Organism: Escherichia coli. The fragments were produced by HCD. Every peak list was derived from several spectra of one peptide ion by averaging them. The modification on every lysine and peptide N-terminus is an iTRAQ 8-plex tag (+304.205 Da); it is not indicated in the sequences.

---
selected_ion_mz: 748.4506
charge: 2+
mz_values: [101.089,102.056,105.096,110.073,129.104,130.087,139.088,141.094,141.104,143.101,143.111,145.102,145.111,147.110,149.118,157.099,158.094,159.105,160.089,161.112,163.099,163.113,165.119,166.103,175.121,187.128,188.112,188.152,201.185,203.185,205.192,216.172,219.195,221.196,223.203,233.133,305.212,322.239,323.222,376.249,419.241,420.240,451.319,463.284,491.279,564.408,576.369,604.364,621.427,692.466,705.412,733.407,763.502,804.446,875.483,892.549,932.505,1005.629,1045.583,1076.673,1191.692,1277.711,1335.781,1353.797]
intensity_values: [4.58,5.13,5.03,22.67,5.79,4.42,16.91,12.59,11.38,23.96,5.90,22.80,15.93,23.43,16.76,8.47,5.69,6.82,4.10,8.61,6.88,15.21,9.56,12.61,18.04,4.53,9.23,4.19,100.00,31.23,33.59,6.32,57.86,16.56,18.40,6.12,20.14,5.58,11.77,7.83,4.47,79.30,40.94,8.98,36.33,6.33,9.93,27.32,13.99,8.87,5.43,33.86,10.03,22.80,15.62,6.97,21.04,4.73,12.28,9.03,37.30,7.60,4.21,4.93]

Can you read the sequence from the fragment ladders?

Precursor at m/z 748.4506 and 2+, hence neutral mass 1494.887 Da.

y-ion ladder, read starting at the C-terminus, from H2O plus a proton (19.018):
y1 451.319: +432.301 = K(+304.21)
y2 564.408: +113.089 = L/I
y3 621.427: +57.019 = G
y4 692.466: +71.039 = A
y5 763.502: +71.036 = A
y6 892.549: +129.047 = E
y7 1005.629: +113.080 = L/I
y8 1076.673: +71.044 = A
Gap between the last y ion and the whole peptide (MH+): 419.22 = D with the terminal +304.21

b ions, from the N-terminus, starting at a proton (1.007):
b1 420.240: +419.233 = D with the terminal +304.21
b2 491.279: +71.039 = A
b3 604.364: +113.085 = L/I
b4 733.407: +129.043 = E
b5 804.446: +71.039 = A
b6 875.483: +71.037 = A
b7 932.505: +57.022 = G
b8 1045.583: +113.078 = L/I
Subtract the last b ion from the whole peptide (MH+, less water): 432.30 = K(+304.21)

It matches DALEAAGLK, which is 1494.887 Da by calculation. The masses do not tell L from I, so that choice is not read from the ladders.

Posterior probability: 99%
Peak identities:
* 420.24 = b1
* 451.32 = y1
* 491.28 = b2
* 733.41 = b4
* 604.36 = b3
* 804.45 = b5
* 932.51 = b7
* 305.21 = whole tag
* 875.48 = b6
* 621.43 = y3
* 1045.58 = b8
* 763.50 = y5
* 576.37 = a3
* 1076.67 = y8
* 463.28 = a2
* 692.47 = y4
* 892.55 = y6
* 564.41 = y2
* 705.41 = a4
* 102.06 = immonium E
* 1005.63 = y7